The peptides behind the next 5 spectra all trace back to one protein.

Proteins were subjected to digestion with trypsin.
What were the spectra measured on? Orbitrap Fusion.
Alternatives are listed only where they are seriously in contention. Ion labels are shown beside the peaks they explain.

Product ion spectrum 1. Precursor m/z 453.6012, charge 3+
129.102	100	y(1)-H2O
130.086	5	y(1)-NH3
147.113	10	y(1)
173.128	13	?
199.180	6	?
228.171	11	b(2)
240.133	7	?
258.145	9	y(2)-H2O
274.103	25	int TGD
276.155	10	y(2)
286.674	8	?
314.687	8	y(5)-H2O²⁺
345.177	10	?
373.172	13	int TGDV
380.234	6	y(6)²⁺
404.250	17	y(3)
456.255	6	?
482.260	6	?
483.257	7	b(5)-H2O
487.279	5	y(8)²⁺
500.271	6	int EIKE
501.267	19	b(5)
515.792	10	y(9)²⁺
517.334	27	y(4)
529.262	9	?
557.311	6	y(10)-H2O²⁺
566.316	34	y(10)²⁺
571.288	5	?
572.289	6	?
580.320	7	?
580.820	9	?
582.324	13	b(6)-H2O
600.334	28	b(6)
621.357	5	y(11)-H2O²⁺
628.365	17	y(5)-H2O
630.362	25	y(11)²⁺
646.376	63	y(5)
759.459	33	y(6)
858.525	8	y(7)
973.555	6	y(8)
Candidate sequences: {"VKTGDVIEIKEK": "high, 99%"}

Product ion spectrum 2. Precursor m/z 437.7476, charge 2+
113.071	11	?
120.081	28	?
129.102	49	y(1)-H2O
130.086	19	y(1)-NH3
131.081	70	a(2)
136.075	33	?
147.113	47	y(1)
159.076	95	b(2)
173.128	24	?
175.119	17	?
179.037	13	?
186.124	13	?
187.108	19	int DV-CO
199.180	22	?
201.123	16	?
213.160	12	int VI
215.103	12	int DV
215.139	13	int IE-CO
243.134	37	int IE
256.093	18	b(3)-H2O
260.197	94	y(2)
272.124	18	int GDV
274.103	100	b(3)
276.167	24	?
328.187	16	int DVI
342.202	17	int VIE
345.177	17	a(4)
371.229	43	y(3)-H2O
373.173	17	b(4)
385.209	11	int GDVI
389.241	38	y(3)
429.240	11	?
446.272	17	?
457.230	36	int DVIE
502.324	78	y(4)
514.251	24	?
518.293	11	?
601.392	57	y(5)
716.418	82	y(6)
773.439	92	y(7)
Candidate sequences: {"TGDVIEIK": "high, 99%"}

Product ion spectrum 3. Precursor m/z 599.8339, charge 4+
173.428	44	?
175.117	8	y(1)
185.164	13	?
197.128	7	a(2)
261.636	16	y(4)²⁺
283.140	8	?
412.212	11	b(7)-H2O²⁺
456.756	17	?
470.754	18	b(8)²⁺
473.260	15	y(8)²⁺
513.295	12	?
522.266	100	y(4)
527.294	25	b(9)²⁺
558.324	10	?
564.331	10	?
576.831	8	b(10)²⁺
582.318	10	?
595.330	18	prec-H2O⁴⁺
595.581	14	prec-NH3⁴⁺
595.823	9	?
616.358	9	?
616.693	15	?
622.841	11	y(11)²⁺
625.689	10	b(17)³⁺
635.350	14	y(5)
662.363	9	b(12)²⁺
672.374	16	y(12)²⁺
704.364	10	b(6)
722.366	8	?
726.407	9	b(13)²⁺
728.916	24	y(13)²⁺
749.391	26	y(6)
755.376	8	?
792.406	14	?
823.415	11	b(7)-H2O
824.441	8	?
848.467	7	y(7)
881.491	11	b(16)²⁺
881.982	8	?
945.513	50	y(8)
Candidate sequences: {"[-17.0265]-QIVDHKHVLVNGKPVNIPSYR": "high, 99%"}

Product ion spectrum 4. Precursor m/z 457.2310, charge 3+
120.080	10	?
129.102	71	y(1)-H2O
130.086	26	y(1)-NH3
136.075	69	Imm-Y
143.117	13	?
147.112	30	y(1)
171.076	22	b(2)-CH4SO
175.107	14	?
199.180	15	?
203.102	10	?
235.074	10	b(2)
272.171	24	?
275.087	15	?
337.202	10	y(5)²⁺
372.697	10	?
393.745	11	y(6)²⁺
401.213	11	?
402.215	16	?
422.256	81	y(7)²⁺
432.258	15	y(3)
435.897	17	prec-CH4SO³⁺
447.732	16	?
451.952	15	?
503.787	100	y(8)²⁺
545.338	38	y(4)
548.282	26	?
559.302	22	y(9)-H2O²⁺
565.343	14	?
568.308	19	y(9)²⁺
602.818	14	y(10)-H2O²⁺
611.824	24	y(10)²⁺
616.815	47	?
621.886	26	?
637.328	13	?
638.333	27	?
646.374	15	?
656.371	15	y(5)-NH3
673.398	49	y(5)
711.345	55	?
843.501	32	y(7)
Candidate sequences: {"M[+15.9949]SEYGLQLREK": "high, 99%"}

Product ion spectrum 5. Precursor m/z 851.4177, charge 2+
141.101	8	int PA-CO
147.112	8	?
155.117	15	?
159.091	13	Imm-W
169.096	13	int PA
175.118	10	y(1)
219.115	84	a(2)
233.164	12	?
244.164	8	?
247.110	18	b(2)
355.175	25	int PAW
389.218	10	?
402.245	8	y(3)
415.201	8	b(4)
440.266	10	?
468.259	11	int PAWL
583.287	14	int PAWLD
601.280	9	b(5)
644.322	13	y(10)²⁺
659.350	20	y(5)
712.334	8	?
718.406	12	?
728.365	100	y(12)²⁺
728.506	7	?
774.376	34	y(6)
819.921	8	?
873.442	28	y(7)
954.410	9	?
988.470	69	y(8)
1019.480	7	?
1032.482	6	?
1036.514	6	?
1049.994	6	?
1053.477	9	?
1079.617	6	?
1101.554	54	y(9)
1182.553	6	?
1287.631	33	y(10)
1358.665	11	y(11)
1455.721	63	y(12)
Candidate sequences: {"M[+15.9949]VPAWLDVDQENLR": "high, 99%"}

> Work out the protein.
Small ribosomal subunit protein uS4 (rpsD, C0CVG0, [Clostridium] asparagiforme).

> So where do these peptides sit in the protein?
MSEYGLQLREK (1-11), QIVDHKHVLVNGKPVNIPSYR (69-89), VKTGDVIEIKEK (90-101), TGDVIEIK (92-99), MVPAWLDVDQENLR (119-132).

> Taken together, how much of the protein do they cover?
58 of 159 residues, which is 36%.